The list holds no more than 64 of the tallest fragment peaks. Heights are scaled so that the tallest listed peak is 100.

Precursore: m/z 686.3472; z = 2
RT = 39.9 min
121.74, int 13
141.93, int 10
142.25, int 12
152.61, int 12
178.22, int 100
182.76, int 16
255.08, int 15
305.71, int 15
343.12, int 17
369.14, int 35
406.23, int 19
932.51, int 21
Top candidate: [Gln->pyro-Glu]-QEQAGK[GG]NLGTTK (fairly high, 90%)
Mass error: +0.6 ppm
Bonds covered: 3 of 11
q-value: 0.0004
Taxon: Homo sapiens
Measured neutral mass: 1370.680 Da
Peaks accounted for:
121.74, int 13 <none>
141.93, int 10 <none>
142.25, int 12 <none>
152.61, int 12 <none>
178.22, int 100 <none>
182.76, int 16 <none>
255.08, int 15 <none>
305.71, int 15 <none>
343.12, int 17 <none>
369.14, int 35 <b3>
406.23, int 19 <y4>
932.51, int 21 <y8>

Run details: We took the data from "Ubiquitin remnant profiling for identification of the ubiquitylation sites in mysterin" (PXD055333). Organism(s): Homo sapiens. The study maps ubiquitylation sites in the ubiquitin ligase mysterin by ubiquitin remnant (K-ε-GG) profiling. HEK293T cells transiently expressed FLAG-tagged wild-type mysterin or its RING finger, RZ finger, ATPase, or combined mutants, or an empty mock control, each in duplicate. The sample was digested using trypsin. Data were collected with HCD fragmentation on Orbitrap Fusion Lumos.